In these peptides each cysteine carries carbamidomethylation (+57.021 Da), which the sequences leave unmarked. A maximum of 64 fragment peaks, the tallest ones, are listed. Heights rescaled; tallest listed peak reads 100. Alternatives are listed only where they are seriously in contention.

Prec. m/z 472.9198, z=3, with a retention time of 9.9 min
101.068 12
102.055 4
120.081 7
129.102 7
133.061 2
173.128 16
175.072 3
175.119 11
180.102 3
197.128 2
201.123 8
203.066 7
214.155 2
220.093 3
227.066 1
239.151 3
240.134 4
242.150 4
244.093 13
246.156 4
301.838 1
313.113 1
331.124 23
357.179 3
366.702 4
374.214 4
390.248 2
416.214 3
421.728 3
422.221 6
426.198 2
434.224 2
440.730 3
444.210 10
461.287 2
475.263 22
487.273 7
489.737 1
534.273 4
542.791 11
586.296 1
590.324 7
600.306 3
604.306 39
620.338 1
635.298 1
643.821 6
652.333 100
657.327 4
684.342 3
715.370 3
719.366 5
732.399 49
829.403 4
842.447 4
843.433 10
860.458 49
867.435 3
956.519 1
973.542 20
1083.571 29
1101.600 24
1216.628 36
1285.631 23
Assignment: ISDQLQKETQAR
Posterior probability: 99%
Next best: none found
Modifications: none | Calculated mass: 1415.7369 Da | Share of listed intensity explained: 78% | Bond coverage: 11 of 11 | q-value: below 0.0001 | Protein's organism: Sordaria macrospora | Observed mass: 1415.738 Da
Identified fragments:
101.068 12 unknown
102.055 4 imm E
120.081 7 unknown
129.102 7 unknown
133.061 2 unknown
173.128 16 a2
175.072 3 int SD-CO
175.119 11 y1
180.102 3 unknown
197.128 2 unknown
201.123 8 b2
203.066 7 int SD
214.155 2 int QL-CO
220.093 3 unknown
227.066 1 unknown
239.151 3 unknown
240.134 4 unknown
242.150 4 int QL
244.093 13 int DQ
246.156 4 y2
301.838 1 unknown
313.113 1 int SDQ-H2O
331.124 23 int SDQ
357.179 3 int DQL
366.702 4 y6^2
374.214 4 y3
390.248 2 unknown
416.214 3 a4
421.728 3 y7-H2O^2
422.221 6 y7-NH3^2
426.198 2 b4-H2O
434.224 2 unknown
440.730 3 unknown
444.210 10 b4
461.287 2 unknown
475.263 22 y4
487.273 7 y8^2
489.737 1 unknown
534.273 4 unknown
542.791 11 y9-NH3^2
586.296 1 b10^2
590.324 7 unknown
600.306 3 y10-NH3^2
604.306 39 y5
620.338 1 unknown
635.298 1 unknown
643.821 6 y11-NH3^2
652.333 100 y11^2
657.327 4 unknown
684.342 3 unknown
715.370 3 y6-NH3
719.366 5 unknown
732.399 49 y6
829.403 4 unknown
842.447 4 y7-H2O
843.433 10 y7-NH3
860.458 49 y7
867.435 3 unknown
956.519 1 y8-NH3
973.542 20 y8
1083.571 29 unknown
1101.600 24 y9
1216.628 36 y10
1285.631 23 unknown

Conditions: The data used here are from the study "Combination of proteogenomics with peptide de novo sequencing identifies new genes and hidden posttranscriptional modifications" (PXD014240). The sample derives from Sordaria macrospora. Recorded for this sample: strain: R19027 (wild type); genotype: wild type; genome: PRJNA391581; material: mycelium; time: 7 days; medium: BMM liquid medium; method: trypsin digestion, pH 8. For digestion, trypsin was used.